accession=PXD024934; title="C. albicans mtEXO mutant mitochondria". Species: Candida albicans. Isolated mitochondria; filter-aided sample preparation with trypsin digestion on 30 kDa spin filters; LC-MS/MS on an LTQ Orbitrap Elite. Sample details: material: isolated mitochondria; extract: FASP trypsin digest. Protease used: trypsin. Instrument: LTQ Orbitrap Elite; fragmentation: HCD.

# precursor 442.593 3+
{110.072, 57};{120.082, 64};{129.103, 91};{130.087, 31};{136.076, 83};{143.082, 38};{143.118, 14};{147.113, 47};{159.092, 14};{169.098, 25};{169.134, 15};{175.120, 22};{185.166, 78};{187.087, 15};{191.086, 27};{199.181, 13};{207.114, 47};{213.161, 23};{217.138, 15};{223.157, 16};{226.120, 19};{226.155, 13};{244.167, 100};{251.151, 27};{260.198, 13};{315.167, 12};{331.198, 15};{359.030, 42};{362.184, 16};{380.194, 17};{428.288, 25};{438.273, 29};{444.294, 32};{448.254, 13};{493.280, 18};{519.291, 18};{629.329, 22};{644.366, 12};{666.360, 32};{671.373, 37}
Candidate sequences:
  HLELYNKPALK	confident
Modified residues: none; Calculated monoisotopic mass: 1324.7503 Da; Share of listed intensity explained: 37%; Backbone bonds with an ion: 6 of 10; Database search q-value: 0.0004; Species: Candida albicans; Measured neutral mass: 1324.757 Da; Residues the ladder does not order: H1-L2, Y5-K7, P8-A9
Peak annotations:
{110.072, 57} "immonium H";{120.082, 64} "?";{129.103, 91} "y1-H2O";{130.087, 31} "y1-NH3";{136.076, 83} "immonium Y";{143.082, 38} "?";{143.118, 14} "?";{147.113, 47} "y1";{159.092, 14} "?";{169.098, 25} "?";{169.134, 15} "?";{175.120, 22} "?";{185.166, 78} "?";{187.087, 15} "?";{191.086, 27} "?";{199.181, 13} "?";{207.114, 47} "?";{213.161, 23} "?";{217.138, 15} "?";{223.157, 16} "a2";{226.120, 19} "?";{226.155, 13} "?";{244.167, 100} "?";{251.151, 27} "b2";{260.198, 13} "y2";{315.167, 12} "?";{331.198, 15} "?";{359.030, 42} "?";{362.184, 16} "b3-H2O";{380.194, 17} "b3";{428.288, 25} "y4";{438.273, 29} "?";{444.294, 32} "?";{448.254, 13} "?";{493.280, 18} "b4";{519.291, 18} "internal-LYNK";{629.329, 22} "?";{644.366, 12} "?";{666.360, 32} "?";{671.373, 37} "?"